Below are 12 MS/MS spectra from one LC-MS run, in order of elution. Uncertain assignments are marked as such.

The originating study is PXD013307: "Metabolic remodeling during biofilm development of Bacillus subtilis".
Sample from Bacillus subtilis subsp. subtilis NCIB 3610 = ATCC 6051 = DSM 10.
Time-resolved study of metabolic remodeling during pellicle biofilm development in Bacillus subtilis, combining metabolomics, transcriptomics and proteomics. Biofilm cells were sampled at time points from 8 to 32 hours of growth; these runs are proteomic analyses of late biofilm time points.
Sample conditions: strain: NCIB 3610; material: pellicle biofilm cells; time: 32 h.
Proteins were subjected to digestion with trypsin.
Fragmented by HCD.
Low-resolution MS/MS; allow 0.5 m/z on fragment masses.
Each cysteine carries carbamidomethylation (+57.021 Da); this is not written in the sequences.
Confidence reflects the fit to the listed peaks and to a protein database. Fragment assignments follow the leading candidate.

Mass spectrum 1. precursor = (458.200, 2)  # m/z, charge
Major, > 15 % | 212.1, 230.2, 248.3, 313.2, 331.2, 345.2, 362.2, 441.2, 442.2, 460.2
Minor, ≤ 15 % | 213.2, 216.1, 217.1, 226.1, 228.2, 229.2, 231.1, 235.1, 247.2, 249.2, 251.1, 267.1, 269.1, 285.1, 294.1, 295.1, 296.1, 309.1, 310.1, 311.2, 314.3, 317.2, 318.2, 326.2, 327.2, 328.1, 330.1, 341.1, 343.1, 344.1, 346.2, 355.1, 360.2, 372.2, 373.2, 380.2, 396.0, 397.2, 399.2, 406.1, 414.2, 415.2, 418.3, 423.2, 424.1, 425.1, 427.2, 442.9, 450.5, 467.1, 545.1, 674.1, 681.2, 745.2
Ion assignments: none
Match: unidentified
Observed mass: 914.385 Da

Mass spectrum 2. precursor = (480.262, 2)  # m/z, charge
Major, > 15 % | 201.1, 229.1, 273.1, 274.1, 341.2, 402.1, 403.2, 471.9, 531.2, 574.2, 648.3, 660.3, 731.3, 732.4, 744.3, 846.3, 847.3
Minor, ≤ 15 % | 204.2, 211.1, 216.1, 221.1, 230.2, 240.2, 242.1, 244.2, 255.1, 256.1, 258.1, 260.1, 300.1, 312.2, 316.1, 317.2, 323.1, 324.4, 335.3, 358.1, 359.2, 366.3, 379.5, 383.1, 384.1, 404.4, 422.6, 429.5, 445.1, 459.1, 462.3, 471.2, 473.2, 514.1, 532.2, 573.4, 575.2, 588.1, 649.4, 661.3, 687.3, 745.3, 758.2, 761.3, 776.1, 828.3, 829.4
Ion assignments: 402.1 = y4+ | 473.2 = y5+ | 574.2 = y6+ | 687.3 = y7+ | 744.3 = y8+ | 216.1 = b2+ | 273.1 = b3+ | 384.1 = y4-H2O+ | 255.1 = b3-H2O+ | 256.1 = b3-NH3+ | 358.1 = a4+ | 459.1 = a5+ | 471.2 = precursor-H2O++ | 403.2 = y4+ isotope | 575.2 = y6+ isotope | 745.3 = y8+ isotope
Match: TNGITAPSAK
Reliability: 90%
Modifications: none
Monoisotopic mass: 958.5084 Da
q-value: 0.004
Observed mass: 958.509 Da

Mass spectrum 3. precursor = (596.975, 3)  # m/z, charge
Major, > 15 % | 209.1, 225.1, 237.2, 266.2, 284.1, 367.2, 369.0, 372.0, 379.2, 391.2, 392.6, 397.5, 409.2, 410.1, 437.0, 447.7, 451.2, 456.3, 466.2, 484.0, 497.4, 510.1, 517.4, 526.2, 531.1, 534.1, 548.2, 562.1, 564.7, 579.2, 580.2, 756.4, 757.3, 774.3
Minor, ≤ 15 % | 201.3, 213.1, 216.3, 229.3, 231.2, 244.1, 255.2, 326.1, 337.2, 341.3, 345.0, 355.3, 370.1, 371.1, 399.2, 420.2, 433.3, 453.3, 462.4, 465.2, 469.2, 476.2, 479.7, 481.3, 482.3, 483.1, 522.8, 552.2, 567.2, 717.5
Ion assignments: none
Match: no reliable match
Observed mass: 1787.903 Da

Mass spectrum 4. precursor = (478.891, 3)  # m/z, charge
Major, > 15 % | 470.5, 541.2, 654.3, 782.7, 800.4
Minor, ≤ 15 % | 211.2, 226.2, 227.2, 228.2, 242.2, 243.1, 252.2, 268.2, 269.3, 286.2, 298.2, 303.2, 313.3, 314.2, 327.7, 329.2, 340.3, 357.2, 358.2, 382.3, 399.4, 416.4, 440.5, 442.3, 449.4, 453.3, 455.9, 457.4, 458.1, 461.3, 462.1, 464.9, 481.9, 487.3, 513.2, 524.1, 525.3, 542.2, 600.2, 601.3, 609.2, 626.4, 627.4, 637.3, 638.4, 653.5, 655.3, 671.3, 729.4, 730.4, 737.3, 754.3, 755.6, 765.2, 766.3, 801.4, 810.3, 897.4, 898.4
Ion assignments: 449.4 = b4+
Match: LTYASHPEEMEK
Reliability: 25%
Close rivals: anything else 75%
Observed mass: 1433.651 Da

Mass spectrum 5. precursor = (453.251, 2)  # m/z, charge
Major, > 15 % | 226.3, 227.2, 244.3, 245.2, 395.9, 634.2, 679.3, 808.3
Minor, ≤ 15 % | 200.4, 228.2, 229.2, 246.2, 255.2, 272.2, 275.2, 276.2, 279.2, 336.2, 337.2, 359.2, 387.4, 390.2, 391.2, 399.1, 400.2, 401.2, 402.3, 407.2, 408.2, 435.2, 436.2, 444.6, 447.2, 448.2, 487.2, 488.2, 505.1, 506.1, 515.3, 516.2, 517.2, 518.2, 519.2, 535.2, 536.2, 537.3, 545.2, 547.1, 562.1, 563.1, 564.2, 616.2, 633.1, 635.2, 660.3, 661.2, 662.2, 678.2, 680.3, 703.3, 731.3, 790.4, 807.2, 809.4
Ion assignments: 359.2 = y3+ | 487.2 = y4+ | 634.2 = y5+ | 790.4 = y6+ | 395.9 = y6++ | 272.2 = b2+ | 547.1 = b4+ | 660.3 = b5+ | 731.3 = b6+ | 255.2 = b2-NH3+ | 244.3 = a2+ or y4++ | 635.2 = y5+ isotope
Match: DRFQLAR
Reliability: 95%
Modifications: none
Monoisotopic mass: 904.4879 Da
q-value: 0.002
Observed mass: 904.487 Da

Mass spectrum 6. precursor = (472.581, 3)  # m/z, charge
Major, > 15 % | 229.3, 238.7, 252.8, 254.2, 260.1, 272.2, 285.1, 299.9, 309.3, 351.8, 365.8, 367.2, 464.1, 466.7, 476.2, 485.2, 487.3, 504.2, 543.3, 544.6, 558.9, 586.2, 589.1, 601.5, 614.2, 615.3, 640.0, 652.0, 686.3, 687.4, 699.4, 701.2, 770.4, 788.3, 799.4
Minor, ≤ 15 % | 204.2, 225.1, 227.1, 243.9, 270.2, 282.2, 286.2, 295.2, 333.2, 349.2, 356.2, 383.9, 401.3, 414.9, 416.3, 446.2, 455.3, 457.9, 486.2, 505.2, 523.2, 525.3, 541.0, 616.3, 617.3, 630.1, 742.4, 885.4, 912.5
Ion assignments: none
Match: unassigned
Observed mass: 1414.721 Da

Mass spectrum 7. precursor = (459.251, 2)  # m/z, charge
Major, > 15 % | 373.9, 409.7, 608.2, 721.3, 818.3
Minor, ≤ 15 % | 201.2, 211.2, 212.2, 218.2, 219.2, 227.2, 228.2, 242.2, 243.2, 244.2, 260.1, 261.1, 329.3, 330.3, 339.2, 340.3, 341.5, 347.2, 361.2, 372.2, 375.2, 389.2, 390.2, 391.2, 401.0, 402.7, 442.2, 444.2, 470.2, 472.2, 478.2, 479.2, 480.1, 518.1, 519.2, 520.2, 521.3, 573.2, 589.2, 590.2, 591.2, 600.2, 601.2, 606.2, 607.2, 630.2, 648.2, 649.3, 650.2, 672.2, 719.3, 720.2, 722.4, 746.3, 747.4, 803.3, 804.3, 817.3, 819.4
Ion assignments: 218.2 = y2+ | 347.2 = y3+ | 589.2 = y5+ | 803.3 = y7+ | 201.2 = y2-NH3+ | 211.2 = b2-NH3+
Match: NLTIEEAK
Reliability: 75%
Close rivals: anything else 25%
Observed mass: 916.487 Da

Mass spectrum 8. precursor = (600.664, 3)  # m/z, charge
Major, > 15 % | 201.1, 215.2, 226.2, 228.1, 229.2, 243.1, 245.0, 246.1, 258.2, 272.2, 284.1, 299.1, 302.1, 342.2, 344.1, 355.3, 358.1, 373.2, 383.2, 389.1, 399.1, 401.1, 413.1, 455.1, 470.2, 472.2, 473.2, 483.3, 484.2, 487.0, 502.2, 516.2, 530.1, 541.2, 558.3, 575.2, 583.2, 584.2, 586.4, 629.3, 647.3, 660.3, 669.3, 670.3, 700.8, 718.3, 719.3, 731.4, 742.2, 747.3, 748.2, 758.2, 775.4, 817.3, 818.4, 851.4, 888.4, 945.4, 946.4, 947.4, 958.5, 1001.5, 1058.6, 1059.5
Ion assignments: none
Match: no peptide assigned
Observed mass: 1798.970 Da

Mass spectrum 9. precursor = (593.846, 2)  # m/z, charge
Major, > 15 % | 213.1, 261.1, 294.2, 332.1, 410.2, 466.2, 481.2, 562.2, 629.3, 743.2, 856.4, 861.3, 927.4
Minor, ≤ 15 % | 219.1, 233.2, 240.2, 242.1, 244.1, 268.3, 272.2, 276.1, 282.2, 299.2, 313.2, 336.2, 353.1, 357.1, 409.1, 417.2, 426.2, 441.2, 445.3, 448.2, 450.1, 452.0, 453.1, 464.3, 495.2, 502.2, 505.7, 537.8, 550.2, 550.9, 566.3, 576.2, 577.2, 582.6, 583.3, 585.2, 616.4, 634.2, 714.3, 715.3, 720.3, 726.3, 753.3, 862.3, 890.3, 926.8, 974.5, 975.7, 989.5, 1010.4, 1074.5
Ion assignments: 357.1 = y3+ | 714.3 = y6+ | 861.3 = y7+ | 974.5 = y8+ | 213.1 = b2+ | 927.4 = b8+ | 242.1 = y2-H2O+ | 583.3 = y5-NH3+ | 445.3 = a4+ | 862.3 = y7+ isotope
Match: VLIFNNEPLK
Reliability: 75%
Close rivals: anything else 25%
Observed mass: 1185.677 Da

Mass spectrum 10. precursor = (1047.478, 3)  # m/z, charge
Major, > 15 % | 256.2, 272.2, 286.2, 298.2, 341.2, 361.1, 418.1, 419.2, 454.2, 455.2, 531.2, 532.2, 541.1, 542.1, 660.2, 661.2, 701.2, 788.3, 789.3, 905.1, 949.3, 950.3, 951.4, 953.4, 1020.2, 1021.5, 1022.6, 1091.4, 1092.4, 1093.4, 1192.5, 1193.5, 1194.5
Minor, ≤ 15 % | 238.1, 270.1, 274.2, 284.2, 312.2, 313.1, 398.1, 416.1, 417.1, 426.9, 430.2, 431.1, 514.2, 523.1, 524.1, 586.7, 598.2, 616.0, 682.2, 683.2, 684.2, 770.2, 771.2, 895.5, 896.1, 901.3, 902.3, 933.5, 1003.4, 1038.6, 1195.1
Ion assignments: none
Match: none found
Observed mass: 3139.412 Da

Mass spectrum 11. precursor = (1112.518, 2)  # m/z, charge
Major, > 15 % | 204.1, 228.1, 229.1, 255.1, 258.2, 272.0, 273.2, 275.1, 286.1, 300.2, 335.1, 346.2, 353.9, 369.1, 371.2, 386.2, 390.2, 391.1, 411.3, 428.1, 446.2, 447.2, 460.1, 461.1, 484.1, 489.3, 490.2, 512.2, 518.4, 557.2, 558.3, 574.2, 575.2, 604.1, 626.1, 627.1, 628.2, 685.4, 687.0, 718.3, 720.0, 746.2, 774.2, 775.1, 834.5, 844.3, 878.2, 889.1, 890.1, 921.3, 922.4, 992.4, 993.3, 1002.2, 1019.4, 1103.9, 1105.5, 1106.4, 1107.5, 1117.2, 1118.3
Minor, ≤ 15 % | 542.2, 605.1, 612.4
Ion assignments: none
Match: no peptide assigned
Observed mass: 2223.021 Da

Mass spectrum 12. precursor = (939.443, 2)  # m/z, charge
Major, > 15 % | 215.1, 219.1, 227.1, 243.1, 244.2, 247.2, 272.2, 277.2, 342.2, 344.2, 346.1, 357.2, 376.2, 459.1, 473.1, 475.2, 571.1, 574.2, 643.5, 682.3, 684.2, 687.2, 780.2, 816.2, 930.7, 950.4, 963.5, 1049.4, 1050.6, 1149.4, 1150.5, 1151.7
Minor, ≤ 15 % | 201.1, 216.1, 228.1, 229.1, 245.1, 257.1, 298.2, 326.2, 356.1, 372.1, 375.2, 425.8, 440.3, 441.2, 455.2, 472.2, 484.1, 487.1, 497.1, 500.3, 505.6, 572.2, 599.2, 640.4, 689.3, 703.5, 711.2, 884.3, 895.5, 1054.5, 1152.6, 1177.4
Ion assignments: none
Match: not identified
Observed mass: 1876.871 Da